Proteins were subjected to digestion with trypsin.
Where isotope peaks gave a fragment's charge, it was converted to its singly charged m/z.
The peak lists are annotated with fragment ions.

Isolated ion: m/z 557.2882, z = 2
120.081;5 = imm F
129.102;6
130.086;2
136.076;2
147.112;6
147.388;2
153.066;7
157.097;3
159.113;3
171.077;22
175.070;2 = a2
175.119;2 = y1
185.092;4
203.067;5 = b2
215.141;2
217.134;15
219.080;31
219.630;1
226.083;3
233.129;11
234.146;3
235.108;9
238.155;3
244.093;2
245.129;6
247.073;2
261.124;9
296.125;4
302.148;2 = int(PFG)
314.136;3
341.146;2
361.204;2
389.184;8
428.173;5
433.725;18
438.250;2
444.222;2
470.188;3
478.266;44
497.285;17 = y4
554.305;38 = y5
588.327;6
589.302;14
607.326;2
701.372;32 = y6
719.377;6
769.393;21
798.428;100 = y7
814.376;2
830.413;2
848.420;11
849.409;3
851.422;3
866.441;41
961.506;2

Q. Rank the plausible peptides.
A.
* SDLPFGPPQR (0.99)

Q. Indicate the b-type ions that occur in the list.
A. b2.

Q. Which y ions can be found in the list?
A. y1, y4, y5, y6 and y7.

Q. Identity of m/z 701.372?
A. Peak at m/z 701.372, assigned y6: the last 6 residues (FGPPQR), charge 1+.

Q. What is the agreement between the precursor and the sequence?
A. Calculated m/z: 557.2880; error: +0.3 ppm.